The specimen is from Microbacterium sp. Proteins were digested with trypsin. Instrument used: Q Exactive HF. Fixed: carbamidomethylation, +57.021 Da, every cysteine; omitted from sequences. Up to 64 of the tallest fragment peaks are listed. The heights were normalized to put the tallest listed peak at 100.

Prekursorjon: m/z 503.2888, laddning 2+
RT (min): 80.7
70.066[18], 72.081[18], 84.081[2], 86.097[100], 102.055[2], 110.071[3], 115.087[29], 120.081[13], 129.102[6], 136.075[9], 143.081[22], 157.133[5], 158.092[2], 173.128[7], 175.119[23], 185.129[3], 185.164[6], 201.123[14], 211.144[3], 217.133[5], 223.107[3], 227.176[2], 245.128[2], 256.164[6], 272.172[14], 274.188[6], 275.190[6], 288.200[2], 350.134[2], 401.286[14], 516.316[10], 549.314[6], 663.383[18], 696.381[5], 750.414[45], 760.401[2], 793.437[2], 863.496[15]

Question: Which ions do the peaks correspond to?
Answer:
175.119  y1+
288.200  y2+
401.286  y3+
516.316  y4+
663.383  y5+
750.414  y6+
863.496  y7+
143.081  b2+
256.164  b3+
158.092  y1-NH3+
115.087  a2+
157.133  internal AL-CO
173.128  internal LS-CO
185.129  internal AL
201.123  internal LS
227.176  internal LL
350.134  internal SFD
86.097  immonium L/I
120.081  immonium F

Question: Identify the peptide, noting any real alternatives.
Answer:
1. AALSFDLLR (confidence 99%)